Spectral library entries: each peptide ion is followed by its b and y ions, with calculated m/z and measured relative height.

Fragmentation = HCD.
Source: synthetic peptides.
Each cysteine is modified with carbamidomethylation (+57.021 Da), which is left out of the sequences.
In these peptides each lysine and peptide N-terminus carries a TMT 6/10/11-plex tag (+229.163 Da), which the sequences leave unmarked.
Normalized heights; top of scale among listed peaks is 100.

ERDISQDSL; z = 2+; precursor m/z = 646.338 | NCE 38
132.102 5 y1
219.134 9 y2
334.161 1 y3
359.213 3 b1
372.216 2 b4²⁺
415.732 5 b5²⁺
479.761 12 b6²⁺
515.314 1 b2
537.275 100 b7²⁺
580.791 16 b8²⁺
630.341 7 b3
743.425 1 b4
830.457 2 b5
933.464 2 y8
958.516 2 b6
1073.542 4 b7

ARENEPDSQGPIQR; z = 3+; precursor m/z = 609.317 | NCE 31
175.119 17 y1
229.158 3 b2²⁺
257.161 2 y4²⁺
293.679 5 b3²⁺
303.178 3 y2
350.701 7 b4²⁺
415.222 58 b5²⁺
463.748 4 b6²⁺
499.257 11 y9²⁺
513.314 6 y4
521.262 100 b7²⁺
564.778 6 b8²⁺
570.336 21 y5
628.807 14 b9²⁺
657.318 27 b10²⁺
698.394 6 y6
700.394 1 b4
705.844 5 b11²⁺
762.386 19 b12²⁺
785.426 61 y7
826.416 19 b13²⁺
829.437 4 b5
900.453 6 y8
997.506 43 y9
1041.516 2 b7
1126.549 2 y10
1128.548 2 b8
1240.592 3 y11
1313.628 2 b10
1369.634 1 y12

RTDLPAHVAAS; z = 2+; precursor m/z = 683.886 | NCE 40
177.087 3 y2
386.271 3 b1
406.745 13 b5²⁺
442.264 29 b6²⁺
484.251 1 y5
510.793 100 b7²⁺
560.327 16 b8²⁺
595.846 9 b9²⁺
602.346 28 b3
715.430 8 b4
812.483 3 b5
883.520 52 b6
1020.579 4 b7

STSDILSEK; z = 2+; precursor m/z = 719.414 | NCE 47
317.202 29 b1
376.276 30 y1
418.250 10 b2
505.318 7 y2
592.350 15 y3
620.309 100 b4
733.393 14 b5
818.518 5 y5
846.477 6 b6
933.509 3 b7

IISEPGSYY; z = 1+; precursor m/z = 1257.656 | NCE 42
182.081 2 y1
343.254 100 b1
345.145 3 y2
456.338 46 b2
543.370 33 b3
586.251 1 y5
672.413 8 b4
769.466 1 b5

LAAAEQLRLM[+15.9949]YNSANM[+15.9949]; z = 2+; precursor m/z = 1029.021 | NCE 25
166.053 11 y1
280.096 49 y2
343.254 71 b1
351.133 14 y3
414.291 54 b2
438.165 20 y4
485.328 41 b3
552.208 12 y5
556.366 33 b4
685.408 35 b5
715.272 19 y6
753.421 11 b11²⁺
810.443 30 b12²⁺
813.467 21 b6
853.958 26 b13²⁺
862.307 12 y7
889.477 53 b14²⁺
926.551 29 b7
946.499 100 b15²⁺
1082.652 16 b8
1131.492 10 y9
1195.736 12 b9
1244.576 7 y10

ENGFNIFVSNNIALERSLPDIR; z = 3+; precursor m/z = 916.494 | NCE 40
175.119 31 y1
288.203 100 y2
359.213 8 b1
473.256 5 b2
500.283 3 y4
530.277 9 b3
677.346 10 b4
700.399 4 y6
791.389 33 b5
904.473 19 b6
922.505 1 y16²⁺
1024.542 2 b16²⁺
1051.541 11 b7
1109.603 4 y19²⁺
1150.609 5 b8
1195.135 2 y21²⁺
1230.640 8 b20²⁺
1237.641 2 b9